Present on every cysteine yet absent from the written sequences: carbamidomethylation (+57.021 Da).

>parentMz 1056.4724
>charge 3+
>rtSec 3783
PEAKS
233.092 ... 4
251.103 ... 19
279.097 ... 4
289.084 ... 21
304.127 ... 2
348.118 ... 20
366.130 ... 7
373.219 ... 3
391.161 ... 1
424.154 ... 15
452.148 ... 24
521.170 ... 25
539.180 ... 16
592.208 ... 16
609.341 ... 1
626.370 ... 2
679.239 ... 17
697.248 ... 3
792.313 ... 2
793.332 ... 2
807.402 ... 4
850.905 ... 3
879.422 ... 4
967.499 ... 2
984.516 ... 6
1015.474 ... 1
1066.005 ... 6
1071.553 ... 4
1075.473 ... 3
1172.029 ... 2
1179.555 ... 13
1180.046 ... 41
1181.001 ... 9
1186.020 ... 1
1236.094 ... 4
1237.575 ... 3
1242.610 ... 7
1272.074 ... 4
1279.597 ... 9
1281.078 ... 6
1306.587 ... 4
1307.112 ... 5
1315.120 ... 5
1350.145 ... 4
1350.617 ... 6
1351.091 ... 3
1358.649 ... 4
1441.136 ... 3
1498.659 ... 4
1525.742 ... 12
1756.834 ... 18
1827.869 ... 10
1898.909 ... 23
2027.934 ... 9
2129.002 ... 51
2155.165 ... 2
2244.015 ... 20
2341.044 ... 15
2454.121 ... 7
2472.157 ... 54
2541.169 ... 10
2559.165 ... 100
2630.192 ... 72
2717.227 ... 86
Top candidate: [+42.0106]-MDYSASINDTEAAGSSPWGNSPSSSPRPTR
P(correct): 99%
Modifications: acetylation on the N-terminus
Molecular formula: C131H199N39O51S
Mass error: +1.8 ppm
Protein match: Vacuolar protein sorting-associated protein 17 (SMACR_07366, A0A8S8ZS11)
Protein positions: 1-30
Taxon: Sordaria macrospora
Observed mass: 3166.395 Da
Residues whose order the peaks leave open: M1-D2, G14-S16, P17-W18, G19-N20, P22-S25, P26-R27, P28-R30
Peak annotations:
y21 2129.002
b4-H2O 521.170
b3 452.148
y19 1898.909
b2 289.084
int DYS-H2O 348.118
y22 2244.015
int YS 251.103
y17 1756.834
b6-H2O 679.239
b4 539.180
b5-H2O 592.208
y23-NH3 2341.044
a3 424.154
y23^2 1179.555
y14 1525.742
y18 1827.869
y25-NH3 2541.169
y20 2027.934
y25^2 1279.597
int DYS 366.130
y12 1242.610
y24-NH3 2454.121
y9 984.516
y26^2 1315.120
y24^2 1236.094
int DY 279.097
y27^2 1358.649
y26-NH3^2 1306.587
int YS-H2O 233.092
y10 1071.553
y3 373.219
b6 697.248
b7-H2O 792.313
y5 626.370
y9-NH3 967.499
y5-NH3 609.341

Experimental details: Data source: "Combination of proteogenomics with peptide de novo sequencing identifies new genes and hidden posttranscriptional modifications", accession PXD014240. This one is from Sordaria macrospora. Conditions of this sample: strain: R19027 (wild type); genotype: wild type; genome: PRJNA391581; material: mycelium; time: 7 days; medium: BMM liquid medium; method: trypsin digestion, pH 8. enzyme=trypsin.